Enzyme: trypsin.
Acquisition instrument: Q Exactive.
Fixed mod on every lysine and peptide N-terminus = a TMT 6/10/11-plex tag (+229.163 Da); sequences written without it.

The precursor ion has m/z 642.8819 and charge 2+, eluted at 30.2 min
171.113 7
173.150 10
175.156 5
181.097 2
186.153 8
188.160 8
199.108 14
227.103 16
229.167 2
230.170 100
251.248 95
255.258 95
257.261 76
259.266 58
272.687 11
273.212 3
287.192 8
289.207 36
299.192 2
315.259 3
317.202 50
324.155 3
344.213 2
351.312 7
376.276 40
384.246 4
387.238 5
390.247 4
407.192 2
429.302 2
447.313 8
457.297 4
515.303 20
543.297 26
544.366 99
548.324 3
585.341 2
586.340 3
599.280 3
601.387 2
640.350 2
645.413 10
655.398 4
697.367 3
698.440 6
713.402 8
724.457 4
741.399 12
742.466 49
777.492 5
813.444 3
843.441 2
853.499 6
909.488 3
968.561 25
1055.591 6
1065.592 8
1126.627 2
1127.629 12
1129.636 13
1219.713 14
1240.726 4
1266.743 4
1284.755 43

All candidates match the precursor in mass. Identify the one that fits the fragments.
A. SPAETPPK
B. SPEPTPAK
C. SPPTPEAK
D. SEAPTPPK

Option B. The counts of b and y ions that match are 4 for A, 11 for B, 5 for C and 4 for D.

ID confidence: 0.99
Marked peaks: tag ion 230.17, a1 289.21, b1 317.20, internal PEP 324.16, y1 376.28, y2-H2O 429.30, y2 447.31, a3 515.30, b3 543.30, y3 544.37, b4 640.35, y4 645.41, a5 713.40, y5-H2O 724.46, b5 741.40, y5 742.47, y6-H2O 853.50, b7 909.49, y7 968.56, precursor 1284.76